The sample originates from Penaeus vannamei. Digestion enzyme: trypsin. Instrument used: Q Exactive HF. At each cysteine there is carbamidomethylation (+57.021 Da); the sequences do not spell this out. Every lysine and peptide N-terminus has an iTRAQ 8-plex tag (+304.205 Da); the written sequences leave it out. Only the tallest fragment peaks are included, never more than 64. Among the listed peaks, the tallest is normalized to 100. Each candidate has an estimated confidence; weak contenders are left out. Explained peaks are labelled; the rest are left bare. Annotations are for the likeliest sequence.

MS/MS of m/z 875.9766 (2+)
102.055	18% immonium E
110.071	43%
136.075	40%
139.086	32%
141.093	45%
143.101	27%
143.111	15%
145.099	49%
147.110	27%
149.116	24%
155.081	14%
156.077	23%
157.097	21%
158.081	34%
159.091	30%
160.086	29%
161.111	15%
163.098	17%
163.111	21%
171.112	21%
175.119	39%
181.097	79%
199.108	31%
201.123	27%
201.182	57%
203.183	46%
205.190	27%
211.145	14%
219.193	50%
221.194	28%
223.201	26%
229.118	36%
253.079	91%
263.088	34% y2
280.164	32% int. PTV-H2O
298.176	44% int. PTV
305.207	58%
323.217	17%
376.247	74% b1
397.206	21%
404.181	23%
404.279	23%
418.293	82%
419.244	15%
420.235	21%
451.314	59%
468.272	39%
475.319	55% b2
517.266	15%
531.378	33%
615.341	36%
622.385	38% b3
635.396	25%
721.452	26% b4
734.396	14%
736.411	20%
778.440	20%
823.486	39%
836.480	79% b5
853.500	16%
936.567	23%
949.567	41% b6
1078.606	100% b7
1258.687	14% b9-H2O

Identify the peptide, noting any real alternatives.
AVFVDLEPTVIDE, probability 99%

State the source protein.
Tubulin alpha chain (A0A1R7T364), residues 65 to 77; the same sequence is also encoded elsewhere (other genes: 2).